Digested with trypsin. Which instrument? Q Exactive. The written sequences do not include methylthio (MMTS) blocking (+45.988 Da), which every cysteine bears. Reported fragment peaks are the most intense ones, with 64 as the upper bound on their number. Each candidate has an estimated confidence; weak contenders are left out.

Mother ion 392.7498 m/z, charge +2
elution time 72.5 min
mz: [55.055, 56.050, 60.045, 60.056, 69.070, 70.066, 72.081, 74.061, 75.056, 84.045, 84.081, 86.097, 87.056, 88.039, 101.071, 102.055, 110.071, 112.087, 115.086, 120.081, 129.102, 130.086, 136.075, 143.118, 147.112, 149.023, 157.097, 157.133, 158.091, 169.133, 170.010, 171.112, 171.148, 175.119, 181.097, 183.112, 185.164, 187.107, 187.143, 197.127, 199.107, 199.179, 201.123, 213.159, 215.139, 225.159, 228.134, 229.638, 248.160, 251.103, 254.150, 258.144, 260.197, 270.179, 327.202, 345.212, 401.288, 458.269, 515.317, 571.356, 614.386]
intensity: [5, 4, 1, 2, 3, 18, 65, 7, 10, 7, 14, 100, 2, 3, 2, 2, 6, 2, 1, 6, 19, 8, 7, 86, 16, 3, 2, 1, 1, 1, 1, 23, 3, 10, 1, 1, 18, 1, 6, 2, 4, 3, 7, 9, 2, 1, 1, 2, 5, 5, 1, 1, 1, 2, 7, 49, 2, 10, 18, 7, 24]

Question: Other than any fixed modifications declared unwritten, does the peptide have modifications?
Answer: None to report.

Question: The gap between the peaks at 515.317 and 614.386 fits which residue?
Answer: The separation is 99.069, consistent with valine (V) at residue mass 99.068.

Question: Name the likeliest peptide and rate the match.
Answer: GIVGLPTK
Probability: 99%
Alternatives: none

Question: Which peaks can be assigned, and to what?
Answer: y_1 = 147.11; y_2 = 248.16; y_3 = 345.21; y_5 = 515.32; y_6 = 614.39; b_2 = 171.11; b_3 = 270.18; b_4 = 327.20; y_1-H2O = 129.10; y_1-NH3 = 130.09; a_2 = 143.12; internal VG = 157.10; internal PT-H2O = 181.10; internal IV-CO = 185.16; internal PT = 199.11; internal IV = 213.16; immonium P = 70.07; immonium V = 72.08; immonium T = 74.06; immonium K-NH3 = 84.08; immonium L/I = 86.10